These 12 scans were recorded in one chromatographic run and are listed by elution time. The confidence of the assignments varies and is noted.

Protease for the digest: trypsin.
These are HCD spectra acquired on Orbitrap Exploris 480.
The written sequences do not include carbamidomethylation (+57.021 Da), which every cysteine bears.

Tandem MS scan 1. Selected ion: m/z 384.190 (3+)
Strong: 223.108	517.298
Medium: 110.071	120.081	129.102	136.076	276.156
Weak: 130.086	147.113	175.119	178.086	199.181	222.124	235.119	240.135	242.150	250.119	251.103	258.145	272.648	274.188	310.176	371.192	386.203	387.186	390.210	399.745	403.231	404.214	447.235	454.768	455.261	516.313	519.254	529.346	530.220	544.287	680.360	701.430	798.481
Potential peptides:
1. DKFTDPHYK: likely
Marked peaks:
y(1) +K 147.113
y(2) +Y 310.176
y(3) +H 447.235
y(4) +P 544.287
y(4)++ 272.648
y(1)-H2O 129.102
y(1)-NH3 130.086
Imm-H 110.071
Imm-F 120.081
Imm-Y 136.076

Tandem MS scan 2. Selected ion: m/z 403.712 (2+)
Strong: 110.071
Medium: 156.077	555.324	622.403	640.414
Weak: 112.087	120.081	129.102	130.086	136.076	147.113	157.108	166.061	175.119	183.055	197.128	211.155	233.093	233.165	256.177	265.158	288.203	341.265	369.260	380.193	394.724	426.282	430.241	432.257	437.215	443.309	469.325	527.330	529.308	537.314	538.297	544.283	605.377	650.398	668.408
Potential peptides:
1. YNPGSLR: possible
Marked peaks:
y(1) +R 175.119
y(2) +L 288.203
y(4) +GS 432.257
y(5) +P 529.308
y(5)++ 265.158
y(1)-H2O 157.108
Imm-R-NH3 112.087
Imm-Y 136.076

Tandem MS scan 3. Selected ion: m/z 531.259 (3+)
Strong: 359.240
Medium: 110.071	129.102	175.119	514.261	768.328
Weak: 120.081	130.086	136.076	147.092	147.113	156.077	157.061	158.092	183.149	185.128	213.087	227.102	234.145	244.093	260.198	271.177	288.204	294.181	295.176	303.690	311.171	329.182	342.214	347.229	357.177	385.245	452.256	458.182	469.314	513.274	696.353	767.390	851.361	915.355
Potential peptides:
1. KGGLLHAPDM[Oxidation]YMDK: possible
2. KGGLLHAPDMYM[Oxidation]DK: unlikely
Positional isomers that this scan does not fully resolve.
Marked peaks, assuming the first:
y(1) +K 147.113
y(7) 915.355
y(7)++ 458.182
b(5) 469.314
b(6)++ +H 303.690
y(1)-H2O 129.102
y(1)-NH3 130.086
y(7)-CH4SO 851.361
b(6)-NH3++ 295.176
Imm-H 110.071
Imm-Y 136.076

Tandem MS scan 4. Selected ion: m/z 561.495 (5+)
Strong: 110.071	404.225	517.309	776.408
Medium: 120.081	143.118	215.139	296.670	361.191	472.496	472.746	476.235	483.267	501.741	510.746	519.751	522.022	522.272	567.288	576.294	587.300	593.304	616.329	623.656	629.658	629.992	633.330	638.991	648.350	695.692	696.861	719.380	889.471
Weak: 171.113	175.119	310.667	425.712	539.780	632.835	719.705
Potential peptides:
1. GRPATHTETSILFHTQHLGAMLTQR: confident
Mods: none
Chemical formula: C121H195N39O36S
Explained intensity: 73%
Backbone bonds with an ion: 17 of 24
Marked peaks:
y(1) +R 175.119
y(3) +TQ 404.225
y(4) +L 517.309
y(5) +M 648.350
y(6) +A 719.380
y(7) +G 776.408
y(12)++ 696.861
b(5) 483.267
b(6)++ +H 310.667
b(7)++ +T 361.191
b(8)++ +E 425.712
b(9)++ +T 476.235
b(10)++ +S 519.751
b(11)++ +I 576.294
b(12)++ +L 632.835
b(16)+++ 593.304
b(17)+++ +H 638.991
b(19)+++ +LG 695.692
b(10)-H2O++ 510.746
b(11)-H2O++ 567.288
int(LG-CO) 143.118
int(LG) 171.113
int(LT) 215.139
Imm-H 110.071
Imm-F 120.081

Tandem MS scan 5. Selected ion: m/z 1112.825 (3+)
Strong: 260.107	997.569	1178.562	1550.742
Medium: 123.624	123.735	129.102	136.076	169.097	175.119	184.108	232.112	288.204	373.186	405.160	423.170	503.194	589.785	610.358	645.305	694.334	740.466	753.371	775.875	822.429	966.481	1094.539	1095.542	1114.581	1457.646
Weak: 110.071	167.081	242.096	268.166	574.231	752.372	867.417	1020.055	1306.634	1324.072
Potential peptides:
1. QMYPAVCASCGVDTM[Oxidation]VPFQPSGDKPVYCR: probable
Mods: oxidation on M15
Chemical formula: C142H218N38O45S5
Explained intensity: 60%
Backbone bonds with an ion: 8 of 28
Marked peaks:
y(1) +R 175.119
y(5) 694.334
y(6) +K 822.429
y(10) 1178.562
y(10)++ 589.785
y(13) +PFQ 1550.742
y(13)++ 775.875
y(23)++ 1324.072
y(26)++ +PAV 1457.646
b(2) +QM 260.107
b(3) +Y 423.170
y(11)-NH3++ 645.305
b(2)-H2O 242.096
b(3)-H2O 405.160
b(4)-NH3 503.194
b(5)-NH3 574.231
a(2) 232.112
int(PA) 169.097
int(PAV) 268.166
int(PFQ) 373.186
Imm-Y 136.076

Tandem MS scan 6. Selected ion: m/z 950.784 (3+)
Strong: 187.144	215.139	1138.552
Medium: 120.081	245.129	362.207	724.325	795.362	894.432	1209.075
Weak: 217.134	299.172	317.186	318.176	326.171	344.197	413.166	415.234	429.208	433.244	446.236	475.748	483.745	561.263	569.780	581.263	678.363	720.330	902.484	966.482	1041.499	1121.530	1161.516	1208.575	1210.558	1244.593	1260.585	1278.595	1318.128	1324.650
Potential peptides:
1. HAGAEVICTDVGMAFPLDPPELM[Oxidation]AHR: possible
Marked peaks:
y(8) 966.482
y(8)++ 483.745
b(7) 678.363
b(12) 1210.558
y(8)-CH4SO 902.484
Imm-F 120.081

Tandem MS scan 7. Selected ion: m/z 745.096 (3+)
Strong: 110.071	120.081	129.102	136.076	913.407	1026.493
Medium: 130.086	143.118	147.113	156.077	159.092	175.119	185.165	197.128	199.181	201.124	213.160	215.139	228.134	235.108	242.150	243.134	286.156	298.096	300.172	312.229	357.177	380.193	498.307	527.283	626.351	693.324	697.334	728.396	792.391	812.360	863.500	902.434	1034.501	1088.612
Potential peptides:
1. AGIPVVSHLGLTPQTAAVLGGFK: possible
Marked peaks:
y(1) +K 147.113
y(9) 863.500
y(11) +PQ 1088.612
b(3) +AGI 242.150
y(1)-H2O 129.102
y(1)-NH3 130.086
Imm-H 110.071
Imm-F 120.081

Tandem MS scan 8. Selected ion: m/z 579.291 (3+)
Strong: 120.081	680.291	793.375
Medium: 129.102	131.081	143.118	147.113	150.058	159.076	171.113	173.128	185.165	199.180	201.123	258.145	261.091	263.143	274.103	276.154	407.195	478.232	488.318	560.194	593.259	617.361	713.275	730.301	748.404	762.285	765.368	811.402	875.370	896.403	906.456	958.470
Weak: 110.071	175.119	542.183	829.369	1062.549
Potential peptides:
1. AM[Oxidation]HYQDLIMEVLTR: probable
Mods: oxidation on M2
Chemical formula: C75H122N20O23S2
Explained intensity: 14%
Backbone bonds with an ion: 6 of 13
Marked peaks:
y(1) +R 175.119
y(4) +VLT 488.318
y(5) +E 617.361
y(6) +M 748.404
b(6) 762.285
b(7) +L 875.370
Imm-H 110.071

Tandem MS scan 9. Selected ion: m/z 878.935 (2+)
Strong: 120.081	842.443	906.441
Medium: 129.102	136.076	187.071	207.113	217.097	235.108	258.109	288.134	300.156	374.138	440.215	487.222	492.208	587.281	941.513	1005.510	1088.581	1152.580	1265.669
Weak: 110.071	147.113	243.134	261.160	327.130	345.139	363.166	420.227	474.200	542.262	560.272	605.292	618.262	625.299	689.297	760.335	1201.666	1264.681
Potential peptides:
1. FSAGELFVPEM[Oxidation]LMAAK: probable
Mods: oxidation on M11
Chemical formula: C80H125N17O23S2
Explained intensity: 87%
Backbone bonds with an ion: 8 of 15
Marked peaks:
y(1) +K 147.113
y(4) +MAA 420.227
y(8) 906.441
y(9) +V 1005.510
y(10) +F 1152.580
y(11) +L 1265.669
b(2) +FS 235.108
b(4) +AG 363.166
b(5) +E 492.208
b(6) +L 605.292
y(1)-H2O 129.102
y(8)-CH4SO 842.443
y(9)-CH4SO 941.513
y(10)-CH4SO 1088.581
y(11)-CH4SO 1201.666
b(2)-H2O 217.097
b(3)-H2O 288.134
b(5)-H2O 474.200
b(6)-H2O 587.281
a(2) 207.113
int(GE) 187.071
int(EL) 243.134
int(AGE) 258.109
int(LF) 261.160
int(GEL) 300.156
int(SAGE) 345.139
int(PEM[Oxidation]) 374.138
int(PEM[Oxidation]L) 487.222
int(PEM[Oxidation]LM) 618.262
int(PEM[Oxidation]LMA) 689.297
Imm-F 120.081

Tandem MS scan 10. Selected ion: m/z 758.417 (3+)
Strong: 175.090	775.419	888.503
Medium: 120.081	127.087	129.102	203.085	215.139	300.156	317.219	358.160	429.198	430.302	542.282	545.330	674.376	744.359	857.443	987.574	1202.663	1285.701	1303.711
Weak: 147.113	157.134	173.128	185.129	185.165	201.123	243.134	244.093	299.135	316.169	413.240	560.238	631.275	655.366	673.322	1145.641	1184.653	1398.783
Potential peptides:
1. AMLEDIAILTGGTVITEDLGLK: confident
Mods: none
Chemical formula: C100H173N23O34S
Explained intensity: 84%
Backbone bonds with an ion: 17 of 21
Marked peaks:
y(1) +K 147.113
y(3) +GL 317.219
y(4) +L 430.302
y(5) +D 545.330
y(6) +E 674.376
y(7) +T 775.419
y(8) +I 888.503
y(9) +V 987.574
y(11) +GT 1145.641
y(12) +G 1202.663
y(13) +T 1303.711
b(2) +AM 203.085
b(3) +L 316.169
b(5) +ED 560.238
b(6) +I 673.322
b(7) +A 744.359
b(8) +I 857.443
y(1)-H2O 129.102
y(12)-H2O 1184.653
y(13)-H2O 1285.701
y(14)-H2O 1398.783
a(2) 175.090
int(IA-CO) 157.134
int(TV-CO) 173.128
int(IA) 185.129
int(TV) 201.123
int(LT) 215.139
int(LE) 243.134
int(DIA) 300.156
int(LED) 358.160
int(DIAI) 413.240
int(EDIA) 429.198

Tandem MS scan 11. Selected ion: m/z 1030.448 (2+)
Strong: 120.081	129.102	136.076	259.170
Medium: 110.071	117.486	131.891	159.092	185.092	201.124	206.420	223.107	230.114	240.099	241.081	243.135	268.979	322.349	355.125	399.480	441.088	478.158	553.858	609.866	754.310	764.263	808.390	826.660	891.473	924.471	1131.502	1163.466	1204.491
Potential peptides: no reliable match

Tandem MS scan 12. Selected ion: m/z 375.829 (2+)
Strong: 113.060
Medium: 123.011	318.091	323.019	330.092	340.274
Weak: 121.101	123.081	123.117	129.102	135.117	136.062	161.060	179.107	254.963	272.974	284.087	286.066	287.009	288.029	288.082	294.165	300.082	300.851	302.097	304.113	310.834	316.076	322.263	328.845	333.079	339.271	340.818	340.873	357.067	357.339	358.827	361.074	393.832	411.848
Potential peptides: not identified